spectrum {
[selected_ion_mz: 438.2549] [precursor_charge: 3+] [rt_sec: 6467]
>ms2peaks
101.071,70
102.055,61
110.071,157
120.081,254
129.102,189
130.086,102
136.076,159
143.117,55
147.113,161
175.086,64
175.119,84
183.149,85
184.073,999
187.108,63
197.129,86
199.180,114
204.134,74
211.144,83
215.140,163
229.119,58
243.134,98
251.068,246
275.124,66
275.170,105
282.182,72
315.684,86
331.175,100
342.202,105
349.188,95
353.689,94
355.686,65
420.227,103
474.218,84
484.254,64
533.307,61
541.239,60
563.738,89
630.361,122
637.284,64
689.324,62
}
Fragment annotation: 147.11: y1, 349.19: y2, 420.23: y3, 533.31: y4, 630.36: y5, 315.68: y5++, 243.13: b2, 129.10: y1-H2O, 130.09: y1-NH3, 331.18: y2-H2O, 102.06: a1, 215.14: a2, 282.18: internal PLA, 342.20: internal IID, 484.25: internal PLAW[Oxidation]
Best candidate: EIIIDVPLAW[Oxidation]K [fairly high]
Modified residues: oxidation on W10; Calculated mass: 1311.7438 Da; Intensity explained: 32%; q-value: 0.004; Protein: Photosystem I reaction center subunit III (D9Q98_006041, A0A9D4TWZ9); Position in protein: 191-201; Taxon: Chlorella vulgaris

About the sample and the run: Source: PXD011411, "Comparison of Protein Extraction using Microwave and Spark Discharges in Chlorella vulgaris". Species sampled: Chlorella vulgaris. Pellets bead-homogenised in TRIS/NaCl/TCEP buffer with CHAPS rinse; acetone precipitation, TCEP reduction, iodoacetamide alkylation, trypsin digestion, C18 stage-tip desalting; nano-LC reversed-phase C18 245 min gradient on Q Exactive, DDA Top10 HCD, label-free. Protease for the digest: trypsin. Setup: Q Exactive, HCD.